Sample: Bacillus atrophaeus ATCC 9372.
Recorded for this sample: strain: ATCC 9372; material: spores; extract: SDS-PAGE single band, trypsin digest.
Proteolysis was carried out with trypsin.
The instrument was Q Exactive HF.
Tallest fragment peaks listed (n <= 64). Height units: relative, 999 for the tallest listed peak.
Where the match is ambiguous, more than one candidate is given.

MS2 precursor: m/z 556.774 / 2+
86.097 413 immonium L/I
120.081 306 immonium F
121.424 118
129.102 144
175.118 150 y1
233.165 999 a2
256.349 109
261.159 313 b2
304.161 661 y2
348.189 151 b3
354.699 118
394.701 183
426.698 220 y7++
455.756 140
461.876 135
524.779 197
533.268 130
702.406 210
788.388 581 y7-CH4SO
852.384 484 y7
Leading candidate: FISAM(+15.99)KDER, 99%
Formula: C47H77N13O16S; Calculated monoisotopic mass: 1111.5332 Da; Matched intensity: 74%; Bond coverage: 4 of 8; Source protein: 6-phosphogluconate dehydrogenase, decarboxylating (BATR1942_10240, A0ABN3ZBJ5); Residues: 288-296; Protein's organism: Bacillus atrophaeus